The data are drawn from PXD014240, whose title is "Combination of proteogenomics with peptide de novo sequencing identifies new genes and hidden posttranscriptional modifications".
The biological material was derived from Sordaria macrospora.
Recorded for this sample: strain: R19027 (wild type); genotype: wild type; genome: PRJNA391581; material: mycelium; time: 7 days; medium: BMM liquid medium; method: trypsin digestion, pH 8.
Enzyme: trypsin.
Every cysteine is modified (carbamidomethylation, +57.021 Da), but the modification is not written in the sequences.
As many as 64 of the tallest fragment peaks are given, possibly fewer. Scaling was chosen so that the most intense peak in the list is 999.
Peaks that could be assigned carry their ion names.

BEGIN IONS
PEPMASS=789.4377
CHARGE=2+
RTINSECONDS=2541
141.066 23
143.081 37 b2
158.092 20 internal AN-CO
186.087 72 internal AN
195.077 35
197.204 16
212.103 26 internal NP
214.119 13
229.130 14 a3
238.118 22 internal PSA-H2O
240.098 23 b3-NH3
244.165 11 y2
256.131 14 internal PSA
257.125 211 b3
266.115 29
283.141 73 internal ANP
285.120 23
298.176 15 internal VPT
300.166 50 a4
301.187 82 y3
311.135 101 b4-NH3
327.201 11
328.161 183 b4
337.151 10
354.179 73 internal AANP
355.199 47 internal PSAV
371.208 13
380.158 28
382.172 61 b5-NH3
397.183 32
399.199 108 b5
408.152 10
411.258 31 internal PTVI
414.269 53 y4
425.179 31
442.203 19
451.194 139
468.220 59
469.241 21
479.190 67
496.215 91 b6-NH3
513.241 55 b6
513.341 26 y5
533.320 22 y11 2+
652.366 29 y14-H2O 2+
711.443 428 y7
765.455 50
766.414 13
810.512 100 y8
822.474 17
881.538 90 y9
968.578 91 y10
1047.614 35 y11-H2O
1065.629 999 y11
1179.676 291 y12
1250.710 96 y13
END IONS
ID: AANAANPSAVPTVIGPK [99%]
Modified residues: none
Backbone bonds with an ion: 13 of 16
Protein: Calponin-homology (CH) domain-containing protein (SMACR_06689, A0A8S8ZII1)
Residues: 126-142
Taxon: Sordaria macrospora
Order taken from the database: P11-T12, P16-K17